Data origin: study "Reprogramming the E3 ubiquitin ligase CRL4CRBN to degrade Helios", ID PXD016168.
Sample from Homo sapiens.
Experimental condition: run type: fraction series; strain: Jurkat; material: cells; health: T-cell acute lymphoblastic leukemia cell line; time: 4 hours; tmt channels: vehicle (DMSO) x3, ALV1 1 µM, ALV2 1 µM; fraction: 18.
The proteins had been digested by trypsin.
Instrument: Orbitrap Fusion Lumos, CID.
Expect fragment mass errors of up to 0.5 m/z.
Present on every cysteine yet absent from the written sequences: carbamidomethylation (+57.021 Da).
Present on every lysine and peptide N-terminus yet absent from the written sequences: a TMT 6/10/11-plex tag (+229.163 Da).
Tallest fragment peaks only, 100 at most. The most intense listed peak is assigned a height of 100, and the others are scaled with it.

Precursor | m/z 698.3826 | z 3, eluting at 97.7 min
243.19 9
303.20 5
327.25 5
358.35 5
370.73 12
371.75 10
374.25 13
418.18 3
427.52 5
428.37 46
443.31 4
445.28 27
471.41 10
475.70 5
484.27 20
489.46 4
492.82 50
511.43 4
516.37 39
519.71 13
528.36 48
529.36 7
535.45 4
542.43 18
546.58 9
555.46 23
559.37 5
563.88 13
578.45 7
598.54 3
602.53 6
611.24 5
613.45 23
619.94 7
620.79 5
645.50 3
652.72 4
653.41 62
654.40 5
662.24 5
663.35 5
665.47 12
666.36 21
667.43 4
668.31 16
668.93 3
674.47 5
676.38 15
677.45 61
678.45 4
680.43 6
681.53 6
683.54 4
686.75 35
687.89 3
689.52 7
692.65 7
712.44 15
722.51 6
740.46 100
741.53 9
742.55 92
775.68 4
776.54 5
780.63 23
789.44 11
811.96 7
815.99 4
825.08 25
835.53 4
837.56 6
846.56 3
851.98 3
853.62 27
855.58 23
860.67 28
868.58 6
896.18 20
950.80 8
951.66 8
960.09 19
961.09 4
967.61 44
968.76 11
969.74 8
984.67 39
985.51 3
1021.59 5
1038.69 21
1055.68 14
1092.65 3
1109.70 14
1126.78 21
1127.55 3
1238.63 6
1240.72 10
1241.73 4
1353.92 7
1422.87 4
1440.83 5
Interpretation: QLAAELEAANLSHAAAQR, 0.99
Matched intensity: 79%
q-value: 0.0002
Taxon: Homo sapiens
Measured neutral mass: 2092.126 Da
Identified fragments: 303.20 (y2) | 327.25 (y6^2) | 358.35 (b1) | 370.73 (y11^3 or y7^2) | 374.25 (y3) | 428.37 (b6^2 or y4-NH3) | 443.31 (a2) | 445.28 (y4) | 471.41 (b2) | 484.27 (y9^2) | 492.82 (b7^2) | 516.37 (y5) | 528.36 (b8^2) | 542.43 (b3) | 546.58 (y11-H2O^2) | 555.46 (y11^2) | 563.88 (b9^2) | 613.45 (b4) | 619.94 (y12^2) | 653.41 (y6) | 654.40 (y6 13C) | 676.38 (y13^2) | 677.45 (b11^2) | 722.51 (y7-H2O) | 740.46 (y7) | 741.53 (y7 13C) | 742.55 (b5) | 776.54 (y15^2) | 780.63 (b13-H2O^2) | 789.44 (b13^2) | 811.96 (y16^2) | 825.08 (b14^2) | 835.53 (y8-H2O) | 837.56 (b6-H2O) | 853.62 (y8) | 855.58 (b6) | 860.67 (b15^2) | 868.58 (y17^2) | 896.18 (b16^2) | 960.09 (b17^2) | 967.61 (y9) | 968.76 (y9 13C) | 984.67 (b7) | 985.51 (b7 13C) | 1021.59 (y10-NH3) | 1038.69 (y10 or b8-NH3) | 1055.68 (b8) | 1092.65 (y11-NH3) | 1109.70 (y11) | 1126.78 (b9) | 1238.63 (y12) | 1240.72 (b10) | 1241.73 (b10 13C) | 1353.92 (b11) | 1422.87 (b12-H2O) | 1440.83 (b12)